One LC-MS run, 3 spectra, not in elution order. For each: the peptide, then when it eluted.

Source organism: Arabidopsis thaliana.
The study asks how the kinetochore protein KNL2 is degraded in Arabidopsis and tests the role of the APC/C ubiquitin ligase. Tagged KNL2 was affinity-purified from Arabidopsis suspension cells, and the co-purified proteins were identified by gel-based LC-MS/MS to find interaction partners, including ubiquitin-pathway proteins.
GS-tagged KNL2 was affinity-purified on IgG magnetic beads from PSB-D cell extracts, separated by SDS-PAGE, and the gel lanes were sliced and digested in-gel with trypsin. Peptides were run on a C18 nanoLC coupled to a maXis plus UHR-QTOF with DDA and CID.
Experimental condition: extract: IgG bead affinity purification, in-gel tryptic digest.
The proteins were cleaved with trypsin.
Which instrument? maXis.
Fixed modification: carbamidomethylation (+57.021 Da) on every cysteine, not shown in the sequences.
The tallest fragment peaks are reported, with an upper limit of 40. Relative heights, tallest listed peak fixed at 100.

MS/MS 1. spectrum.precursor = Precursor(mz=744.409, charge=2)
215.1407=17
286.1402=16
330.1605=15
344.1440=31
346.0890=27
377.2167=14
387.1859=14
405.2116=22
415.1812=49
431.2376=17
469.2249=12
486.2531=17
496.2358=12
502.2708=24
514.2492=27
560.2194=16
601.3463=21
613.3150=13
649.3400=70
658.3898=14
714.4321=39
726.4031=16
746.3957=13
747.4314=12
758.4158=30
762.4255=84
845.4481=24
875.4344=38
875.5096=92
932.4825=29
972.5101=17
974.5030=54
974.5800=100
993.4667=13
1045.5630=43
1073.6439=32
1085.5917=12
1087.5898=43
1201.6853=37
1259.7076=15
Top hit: VEDAVVLIFAQQR
Confidence: 0.90
Ion assignments: internal-DAV (286.14); b3 (344.14); a4 (387.19); b4 (415.18); y3 (431.24); a5 (486.25); b5-H2O (496.24); y4 (502.27); b5 (514.25); b6 (613.32); y5 (649.34); b7 (726.40); y6 (762.43); y7 (875.51); y8 (974.58); y9 (1073.64); y11 (1259.71)
Retention time: 47.6 min

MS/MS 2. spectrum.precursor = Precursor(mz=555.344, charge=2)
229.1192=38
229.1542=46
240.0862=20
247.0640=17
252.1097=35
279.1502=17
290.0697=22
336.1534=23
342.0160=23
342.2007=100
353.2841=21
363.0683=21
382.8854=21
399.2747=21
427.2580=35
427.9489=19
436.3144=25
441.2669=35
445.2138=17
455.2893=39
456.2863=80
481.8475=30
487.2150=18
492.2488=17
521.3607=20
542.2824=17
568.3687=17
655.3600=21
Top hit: DLLLLDVVPL
Confidence: 0.99
Ion assignments: b2 (229.12); y2 (229.15); b3 (342.20); internal-LLDV (441.27); b4 (455.29); b5 (568.37)
Retention time: 74.5 min

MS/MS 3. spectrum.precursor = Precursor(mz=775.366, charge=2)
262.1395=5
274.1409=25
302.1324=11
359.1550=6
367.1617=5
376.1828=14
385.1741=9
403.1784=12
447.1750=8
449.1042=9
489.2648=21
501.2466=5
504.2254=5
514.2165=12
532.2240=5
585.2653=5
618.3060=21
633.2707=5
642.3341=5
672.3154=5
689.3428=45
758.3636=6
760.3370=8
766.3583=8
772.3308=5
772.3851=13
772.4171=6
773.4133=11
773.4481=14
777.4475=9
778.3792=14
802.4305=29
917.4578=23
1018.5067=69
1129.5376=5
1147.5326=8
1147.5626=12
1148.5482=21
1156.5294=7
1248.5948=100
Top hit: SN[+0.9840]VTETDIAEINDK
Confidence: 0.95
Ion assignments: y2 (262.14); a3 (274.14); b3 (302.13); y3-NH3 (359.16); y3 (376.18); b4-H2O (385.17); b4 (403.18); internal-TETD (447.18); y4 (489.26); y9-NH3^2 (501.25); a5 (504.23); b5-H2O (514.22); b5 (532.22); y5 (618.31); b6 (633.27); y6-NH3 (672.32); y6 (689.34); precursor-H2O^2 (766.36); y7 (802.43); y8 (917.46); y9 (1018.51); y10-H2O (1129.54); b11-H2O (1156.53); y11 (1248.59)
Retention time: 36.7 min